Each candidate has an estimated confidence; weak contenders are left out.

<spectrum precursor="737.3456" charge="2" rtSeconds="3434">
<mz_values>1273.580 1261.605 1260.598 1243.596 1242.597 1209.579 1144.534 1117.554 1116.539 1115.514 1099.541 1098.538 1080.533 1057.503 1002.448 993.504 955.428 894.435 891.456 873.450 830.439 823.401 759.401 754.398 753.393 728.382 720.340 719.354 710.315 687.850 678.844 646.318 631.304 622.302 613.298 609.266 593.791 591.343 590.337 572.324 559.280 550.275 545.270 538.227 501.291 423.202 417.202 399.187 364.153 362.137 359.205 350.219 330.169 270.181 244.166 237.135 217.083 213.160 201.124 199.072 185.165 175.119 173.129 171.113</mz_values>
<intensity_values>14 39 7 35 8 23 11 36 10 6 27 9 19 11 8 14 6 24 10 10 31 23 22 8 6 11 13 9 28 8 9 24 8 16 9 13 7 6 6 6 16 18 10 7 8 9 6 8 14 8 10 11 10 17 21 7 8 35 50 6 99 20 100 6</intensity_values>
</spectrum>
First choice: TVESYALTADTM[Oxidation]R
Estimated probability: 90%
Could also be: none
Modifications: oxidation on M12; Molecular formula: C61H100N16O24S; Calculated monoisotopic mass: 1472.6817 Da; Error: -3.4 ppm; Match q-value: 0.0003; Protein match: C2H2-type domain-containing protein (101736594, A0A8R2ALU7); Position in protein: 225-237; Protein's organism: Bombyx mori; Neutral mass: 1472.677 Da
Annotation: 173.129 a2, 175.119 y1, 201.124 b2, 330.169 b3, 359.205 y3-CH4SO, 399.187 b4-H2O, 417.202 b4, 423.202 y3, 538.227 y4, 545.270 y5-CH4SO, 609.266 y5, 646.318 y6-CH4SO, 710.315 y6, 759.401 y7-CH4SO, 823.401 y7, 830.439 y8-CH4SO, 894.435 y8, 993.504 y9-CH4SO, 1057.503 y9, 1080.533 y10-CH4SO, 1144.534 y10, 1209.579 y11-CH4SO, 1273.580 y11

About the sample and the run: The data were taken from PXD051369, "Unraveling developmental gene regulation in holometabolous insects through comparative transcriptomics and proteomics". The biological material was derived from Bombyx mori. Recorded for this sample: material: whole animal; time: pupa, day 3 post-pupation; stage: pupa. The proteins had been digested by trypsin. Peptides were fragmented with HCD and the spectra were recorded on Orbitrap Exploris 480.